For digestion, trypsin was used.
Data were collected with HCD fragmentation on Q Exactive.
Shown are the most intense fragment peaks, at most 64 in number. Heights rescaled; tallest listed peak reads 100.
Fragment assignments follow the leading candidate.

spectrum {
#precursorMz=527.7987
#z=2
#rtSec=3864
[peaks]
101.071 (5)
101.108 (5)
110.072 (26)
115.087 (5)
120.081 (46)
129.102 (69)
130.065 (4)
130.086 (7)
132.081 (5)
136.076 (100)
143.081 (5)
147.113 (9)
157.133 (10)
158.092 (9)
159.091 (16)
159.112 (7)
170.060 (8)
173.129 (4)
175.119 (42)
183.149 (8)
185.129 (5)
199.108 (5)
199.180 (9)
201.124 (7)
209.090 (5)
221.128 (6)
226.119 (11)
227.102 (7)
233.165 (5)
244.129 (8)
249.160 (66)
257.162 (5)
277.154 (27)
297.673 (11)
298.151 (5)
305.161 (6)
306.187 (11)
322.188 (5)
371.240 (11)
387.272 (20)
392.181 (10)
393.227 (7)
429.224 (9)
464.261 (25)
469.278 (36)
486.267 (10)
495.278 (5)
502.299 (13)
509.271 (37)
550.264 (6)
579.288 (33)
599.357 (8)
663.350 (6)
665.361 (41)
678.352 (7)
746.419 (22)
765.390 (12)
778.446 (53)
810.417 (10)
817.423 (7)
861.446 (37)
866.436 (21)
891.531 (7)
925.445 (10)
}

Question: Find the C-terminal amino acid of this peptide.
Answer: Arginine (R)

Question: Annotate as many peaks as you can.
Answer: 175.119 y1 +R, 387.272 y3 +IV, 502.299 y4 +D, 665.361 y5 +Y, 778.446 y6 +I, 891.531 y7 +L, 277.154 b2 +YL, 158.092 y1-NH3, 257.162 y2-NH3, 249.160 a2, 392.181 int IYD, 136.076 Imm-Y

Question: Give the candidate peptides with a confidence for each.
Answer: YLIYDIVR
Confidence: 99%